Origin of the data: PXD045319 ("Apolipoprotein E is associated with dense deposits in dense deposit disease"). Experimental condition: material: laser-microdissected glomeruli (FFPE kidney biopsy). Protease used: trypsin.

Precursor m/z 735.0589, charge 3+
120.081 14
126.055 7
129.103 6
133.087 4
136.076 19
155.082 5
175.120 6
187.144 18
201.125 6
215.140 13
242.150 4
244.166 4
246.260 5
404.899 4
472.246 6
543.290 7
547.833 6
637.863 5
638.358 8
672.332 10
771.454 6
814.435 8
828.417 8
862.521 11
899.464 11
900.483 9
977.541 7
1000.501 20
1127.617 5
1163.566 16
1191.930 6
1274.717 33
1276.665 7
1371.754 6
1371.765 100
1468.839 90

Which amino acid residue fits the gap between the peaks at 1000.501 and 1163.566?
The interval measures 163.065 and matches tyrosine (Y), residue mass 163.063.

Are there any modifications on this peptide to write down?
Yes. To report: formylation on K14.

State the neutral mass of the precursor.
The expression (m/z − 1.00728) × 3 evaluates to 2202.155 Da.

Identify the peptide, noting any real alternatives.
TLAESALQLLYTAK[Formyl]EAGGNPK
How sure: 0.90

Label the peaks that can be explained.
* 1000.501 = y10
* 136.076 = Y immonium
* 187.144 = a2
* 1163.566 = y11
* 215.140 = b2
* 899.464 = y9
* 672.332 = y7
* 828.417 = y8
* 814.435 = b8
* 1276.665 = y12
* 543.290 = y6
* 129.103 = y1-H2O
* 472.246 = y5
* 244.166 = y2

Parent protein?
Talin-1 (TLN1, Q9Y490), residues 1767 to 1787.